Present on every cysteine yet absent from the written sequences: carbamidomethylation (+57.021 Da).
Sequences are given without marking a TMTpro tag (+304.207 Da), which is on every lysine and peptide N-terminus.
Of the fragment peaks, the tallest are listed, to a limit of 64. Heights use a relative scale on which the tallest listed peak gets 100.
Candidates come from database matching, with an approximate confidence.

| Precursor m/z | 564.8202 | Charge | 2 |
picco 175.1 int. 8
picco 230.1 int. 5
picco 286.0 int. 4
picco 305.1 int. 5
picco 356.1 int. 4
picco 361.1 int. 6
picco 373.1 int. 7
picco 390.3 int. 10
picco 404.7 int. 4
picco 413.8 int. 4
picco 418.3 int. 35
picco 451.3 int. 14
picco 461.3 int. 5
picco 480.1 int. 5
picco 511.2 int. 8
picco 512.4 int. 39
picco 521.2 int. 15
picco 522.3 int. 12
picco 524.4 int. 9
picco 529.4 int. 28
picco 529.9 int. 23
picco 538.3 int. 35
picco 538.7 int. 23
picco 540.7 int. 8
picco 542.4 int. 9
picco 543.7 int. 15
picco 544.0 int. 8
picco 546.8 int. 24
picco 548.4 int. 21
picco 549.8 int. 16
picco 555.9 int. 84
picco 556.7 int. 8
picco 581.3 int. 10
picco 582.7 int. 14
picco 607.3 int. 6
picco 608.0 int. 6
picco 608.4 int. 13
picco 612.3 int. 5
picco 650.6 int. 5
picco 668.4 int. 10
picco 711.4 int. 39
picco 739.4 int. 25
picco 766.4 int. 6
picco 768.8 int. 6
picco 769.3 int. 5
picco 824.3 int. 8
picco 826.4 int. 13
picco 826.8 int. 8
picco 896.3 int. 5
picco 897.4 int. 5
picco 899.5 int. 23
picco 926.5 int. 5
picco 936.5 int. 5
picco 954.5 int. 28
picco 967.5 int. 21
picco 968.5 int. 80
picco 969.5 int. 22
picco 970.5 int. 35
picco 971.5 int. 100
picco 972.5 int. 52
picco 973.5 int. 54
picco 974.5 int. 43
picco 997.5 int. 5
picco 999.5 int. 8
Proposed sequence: LYSASQR
Confidence: near certain
Chemical formula: C43[13C]7H82N12[15N]2O15
Mass error: -0.1 ppm
Explained intensity: 26%
Bond coverage: 6 of 6
Source protein: Sensor protein CseC (KY5_4500c, A0A291QD57)
Position in protein: 72-78
Species: Streptomyces formicae
Stretches of unproven order: none
Fragment annotation: y1 = 175.1 | y4 = 461.3 | y5 = 548.4 | y6 = 711.4 | y6++ = 356.1 | b1 = 418.3 | b2 = 581.3 | b3 = 668.4 | b4 = 739.4 | b5 = 826.4 | b6 = 954.5 | y3-NH3 = 373.1 | b6-H2O = 936.5 | a6 = 926.5 | a1 or y3 = 390.3 | precursor-H2O++ = 555.9

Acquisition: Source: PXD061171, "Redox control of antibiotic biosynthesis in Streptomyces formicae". Species: Streptomyces formicae. The sample: material: whole-cell biomass; medium: SFM agar; time: 5 days growth. Protease for the digest: trypsin. Data were collected with CID fragmentation on Orbitrap Eclipse. Fragment tolerance: 0.5 m/z.